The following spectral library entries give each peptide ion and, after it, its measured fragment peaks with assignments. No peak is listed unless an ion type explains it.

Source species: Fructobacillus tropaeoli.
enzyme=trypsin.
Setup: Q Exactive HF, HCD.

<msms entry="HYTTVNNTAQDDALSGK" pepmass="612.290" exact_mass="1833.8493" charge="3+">
<peaks>
  <p peak_mz="60.045" RelativeIntensity="4" ann="immonium S"/>
  <p peak_mz="72.081" RelativeIntensity="41" ann="immonium V"/>
  <p peak_mz="74.061" RelativeIntensity="22" ann="y1++"/>
  <p peak_mz="84.045" RelativeIntensity="20" ann="immonium Q-NH3"/>
  <p peak_mz="84.081" RelativeIntensity="27" ann="immonium K-NH3"/>
  <p peak_mz="86.097" RelativeIntensity="100" ann="immonium L/I"/>
  <p peak_mz="87.056" RelativeIntensity="22" ann="immonium N"/>
  <p peak_mz="88.040" RelativeIntensity="3" ann="immonium D"/>
  <p peak_mz="101.071" RelativeIntensity="26" ann="immonium Q"/>
  <p peak_mz="110.072" RelativeIntensity="36" ann="immonium H"/>
  <p peak_mz="129.103" RelativeIntensity="33" ann="y1-H2O"/>
  <p peak_mz="130.086" RelativeIntensity="14" ann="y1-NH3"/>
  <p peak_mz="136.076" RelativeIntensity="73" ann="immonium Y"/>
  <p peak_mz="147.113" RelativeIntensity="24" ann="y1"/>
  <p peak_mz="157.134" RelativeIntensity="4" ann="int. AL-CO"/>
  <p peak_mz="159.076" RelativeIntensity="2" ann="int. DA-CO"/>
  <p peak_mz="173.092" RelativeIntensity="8" ann="int. TA"/>
  <p peak_mz="183.112" RelativeIntensity="2" ann="int. TV-H2O"/>
  <p peak_mz="185.128" RelativeIntensity="3" ann="int. AL"/>
  <p peak_mz="186.124" RelativeIntensity="5" ann="y2-H2O"/>
  <p peak_mz="187.071" RelativeIntensity="6" ann="int. DA"/>
  <p peak_mz="187.107" RelativeIntensity="6" ann="y2-NH3"/>
  <p peak_mz="198.087" RelativeIntensity="5" ann="int. NT-H2O"/>
  <p peak_mz="201.123" RelativeIntensity="4" ann="int. TV"/>
  <p peak_mz="204.134" RelativeIntensity="9" ann="y2"/>
  <p peak_mz="216.098" RelativeIntensity="4" ann="int. NT"/>
  <p peak_mz="229.092" RelativeIntensity="5" ann="int. NN"/>
  <p peak_mz="265.119" RelativeIntensity="21" ann="int. YT"/>
  <p peak_mz="273.132" RelativeIntensity="10" ann="a2"/>
  <p peak_mz="291.167" RelativeIntensity="21" ann="y3"/>
  <p peak_mz="301.129" RelativeIntensity="19" ann="b2"/>
  <p peak_mz="302.097" RelativeIntensity="4" ann="int. DDA"/>
  <p peak_mz="315.127" RelativeIntensity="3" ann="int. AQD"/>
  <p peak_mz="402.174" RelativeIntensity="3" ann="b3"/>
  <p peak_mz="404.249" RelativeIntensity="7" ann="y4"/>
  <p peak_mz="430.157" RelativeIntensity="4" ann="int. AQDD"/>
  <p peak_mz="457.213" RelativeIntensity="4" ann="b8-H2O++"/>
  <p peak_mz="485.214" RelativeIntensity="7" ann="b4-H2O"/>
  <p peak_mz="503.223" RelativeIntensity="8" ann="b4"/>
  <p peak_mz="584.281" RelativeIntensity="4" ann="b5-H2O"/>
  <p peak_mz="602.292" RelativeIntensity="8" ann="b5"/>
  <p peak_mz="705.341" RelativeIntensity="7" ann="y7"/>
  <p peak_mz="716.329" RelativeIntensity="8" ann="b6"/>
</peaks>
</msms>
Probability correct: 0.99

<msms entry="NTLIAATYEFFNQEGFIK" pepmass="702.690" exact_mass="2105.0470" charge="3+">
<peaks>
  <p peak_mz="74.061" RelativeIntensity="8" ann="y1++"/>
  <p peak_mz="84.045" RelativeIntensity="6" ann="immonium E-H2O"/>
  <p peak_mz="84.081" RelativeIntensity="5" ann="immonium K-NH3"/>
  <p peak_mz="86.097" RelativeIntensity="100" ann="immonium L/I"/>
  <p peak_mz="87.056" RelativeIntensity="3" ann="a1"/>
  <p peak_mz="101.071" RelativeIntensity="3" ann="immonium Q"/>
  <p peak_mz="102.055" RelativeIntensity="10" ann="immonium E"/>
  <p peak_mz="120.081" RelativeIntensity="57" ann="immonium F"/>
  <p peak_mz="129.102" RelativeIntensity="6" ann="y1-H2O"/>
  <p peak_mz="130.086" RelativeIntensity="6" ann="y1-NH3"/>
  <p peak_mz="136.076" RelativeIntensity="24" ann="immonium Y"/>
  <p peak_mz="143.082" RelativeIntensity="4" ann="int. AA"/>
  <p peak_mz="147.112" RelativeIntensity="12" ann="y1"/>
  <p peak_mz="157.133" RelativeIntensity="3" ann="int. IA-CO"/>
  <p peak_mz="185.128" RelativeIntensity="5" ann="int. IA"/>
  <p peak_mz="187.143" RelativeIntensity="3" ann="int. TL-CO"/>
  <p peak_mz="188.104" RelativeIntensity="6" ann="a2"/>
  <p peak_mz="197.128" RelativeIntensity="1" ann="int. TL-H2O"/>
  <p peak_mz="198.087" RelativeIntensity="4" ann="b2-H2O"/>
  <p peak_mz="199.180" RelativeIntensity="3" ann="int. LI-CO"/>
  <p peak_mz="215.138" RelativeIntensity="3" ann="int. TL"/>
  <p peak_mz="216.098" RelativeIntensity="9" ann="b2"/>
  <p peak_mz="217.098" RelativeIntensity="1" ann="b2 isotope"/>
  <p peak_mz="226.118" RelativeIntensity="1" ann="int. AAT-H2O"/>
  <p peak_mz="227.175" RelativeIntensity="2" ann="int. LI"/>
  <p peak_mz="237.123" RelativeIntensity="3" ann="int. TY-CO"/>
  <p peak_mz="243.108" RelativeIntensity="1" ann="int. NQ"/>
  <p peak_mz="244.128" RelativeIntensity="1" ann="int. AAT"/>
  <p peak_mz="260.196" RelativeIntensity="4" ann="y2"/>
  <p peak_mz="261.160" RelativeIntensity="1" ann="int. FI"/>
  <p peak_mz="262.117" RelativeIntensity="1" ann="int. FN"/>
  <p peak_mz="265.117" RelativeIntensity="3" ann="int. TY"/>
  <p peak_mz="293.113" RelativeIntensity="3" ann="int. YE"/>
  <p peak_mz="301.186" RelativeIntensity="2" ann="a3"/>
  <p peak_mz="311.170" RelativeIntensity="4" ann="b3-H2O"/>
  <p peak_mz="329.181" RelativeIntensity="8" ann="b3"/>
  <p peak_mz="334.138" RelativeIntensity="1" ann="int. EGF"/>
  <p peak_mz="407.270" RelativeIntensity="1" ann="y3"/>
  <p peak_mz="442.264" RelativeIntensity="2" ann="b4"/>
  <p peak_mz="464.283" RelativeIntensity="4" ann="y4"/>
  <p peak_mz="593.327" RelativeIntensity="2" ann="y5"/>
  <p peak_mz="667.371" RelativeIntensity="2" ann="b7-H2O"/>
  <p peak_mz="668.363" RelativeIntensity="1" ann="b7-NH3"/>
  <p peak_mz="721.381" RelativeIntensity="2" ann="y6"/>
  <p peak_mz="835.421" RelativeIntensity="2" ann="y7"/>
</peaks>
</msms>
Probability correct: 0.99